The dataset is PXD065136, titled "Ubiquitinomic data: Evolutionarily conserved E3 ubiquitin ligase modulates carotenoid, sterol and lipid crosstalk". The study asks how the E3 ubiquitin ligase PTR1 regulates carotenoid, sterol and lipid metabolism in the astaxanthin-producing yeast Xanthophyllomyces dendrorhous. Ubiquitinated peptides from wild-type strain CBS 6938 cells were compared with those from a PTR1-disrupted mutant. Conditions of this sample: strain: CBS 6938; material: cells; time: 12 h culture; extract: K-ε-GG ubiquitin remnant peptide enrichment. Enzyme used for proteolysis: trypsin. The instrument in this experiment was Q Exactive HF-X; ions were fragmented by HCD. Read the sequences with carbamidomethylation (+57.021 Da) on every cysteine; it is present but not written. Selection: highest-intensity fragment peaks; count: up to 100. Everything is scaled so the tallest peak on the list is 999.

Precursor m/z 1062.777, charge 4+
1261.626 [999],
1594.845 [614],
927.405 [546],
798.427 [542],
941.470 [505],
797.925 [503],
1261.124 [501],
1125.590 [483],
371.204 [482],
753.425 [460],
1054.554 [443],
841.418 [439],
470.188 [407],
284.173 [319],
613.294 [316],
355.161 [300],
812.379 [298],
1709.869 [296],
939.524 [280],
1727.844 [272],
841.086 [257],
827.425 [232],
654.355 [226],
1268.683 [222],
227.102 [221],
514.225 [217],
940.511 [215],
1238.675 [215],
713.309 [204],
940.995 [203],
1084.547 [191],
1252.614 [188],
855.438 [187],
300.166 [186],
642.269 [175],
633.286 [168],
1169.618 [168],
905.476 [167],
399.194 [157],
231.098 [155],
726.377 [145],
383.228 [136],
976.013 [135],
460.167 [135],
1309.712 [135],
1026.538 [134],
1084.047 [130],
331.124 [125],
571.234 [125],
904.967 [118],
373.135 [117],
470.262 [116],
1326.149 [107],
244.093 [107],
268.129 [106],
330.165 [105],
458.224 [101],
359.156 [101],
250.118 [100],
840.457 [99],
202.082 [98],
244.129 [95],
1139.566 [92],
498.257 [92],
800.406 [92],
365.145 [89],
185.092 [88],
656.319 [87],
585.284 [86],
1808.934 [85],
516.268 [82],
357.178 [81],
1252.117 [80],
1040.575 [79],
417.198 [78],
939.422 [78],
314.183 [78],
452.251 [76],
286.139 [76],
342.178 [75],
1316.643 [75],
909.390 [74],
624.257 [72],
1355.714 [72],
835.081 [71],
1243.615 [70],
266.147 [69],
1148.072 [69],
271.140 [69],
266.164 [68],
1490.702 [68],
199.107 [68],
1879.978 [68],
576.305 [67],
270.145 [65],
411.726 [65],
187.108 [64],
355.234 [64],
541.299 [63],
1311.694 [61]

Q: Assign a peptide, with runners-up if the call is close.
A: GK[GG]APSVVSVTEVSNEEPEQDTAAVDPSTALALNTIVDDHK - 99%

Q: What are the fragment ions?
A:
PS internal	185.092
SV internal	187.108
EP-CO internal	199.107
SN internal	202.082
EP internal	227.102
TE internal	231.098
NE internal	244.093
TAA internal	244.129
y2	284.173
AVD internal	286.139
b2	300.166
K[GG]A internal	314.183
VTE internal	330.165
SNE internal	331.124
PEQ internal	355.161
AAVD internal	357.178
DTAA internal	359.156
b3	371.204
NEE internal	373.135
PSVV internal	383.228
y3	399.194
b8-H2O^2+	411.726
SVTE internal	417.198
SNEE internal	460.167
NEEP internal	470.188
b9^2+	470.262
y4	514.225
PSTALA internal	541.299
PEQDT internal	571.234
b11-H2O^2+	576.305
y5	613.294
PEQDTA internal	642.269
b6	654.355
y6	726.377
b7	753.425
y15^2+	797.925
y15^2+ isotope	798.427
y7	827.425
b8	840.457
y24^3+	841.086
y24^3+ isotope	841.418
y16^2+	855.438
y17^2+	904.967
y17^2+ isotope	905.476
b9	939.524
y8	941.470
y19^2+	976.013
y20^2+	1026.538
b10	1040.575
y9	1054.554
y21^2+	1084.047
y21^2+ isotope	1084.547
y10	1125.590
y22-NH3^2+	1139.566
y22^2+	1148.072
b11	1169.618
y11	1238.675
y24-H2O^2+	1252.117
y24-NH3^2+	1252.614
y24^2+	1261.124
y24^2+ isotope	1261.626
b12	1268.683
y12	1309.712
y25-H2O^2+	1316.643
b13	1355.714
y28^2+	1490.702
y15	1594.845
y16	1709.869
b16	1727.844
y17	1808.934
y18	1879.978

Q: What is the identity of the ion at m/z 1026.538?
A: The signal at m/z 1026.538 corresponds to y20^2+, namely the last 20 residues (TAAVDPSTALALNTIVDDHK), charge 2+.

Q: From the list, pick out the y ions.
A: y2, y3, y4, y5, y6, y7, y8, y9, y10, y11, y12, y15, y16, y17, y18, y19, y20, y21, y22, y24 and y28.

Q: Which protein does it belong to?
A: Uncharacterized conserved protein (A0A0F7SU80), residues 296 to 335.

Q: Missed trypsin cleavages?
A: Count: 0.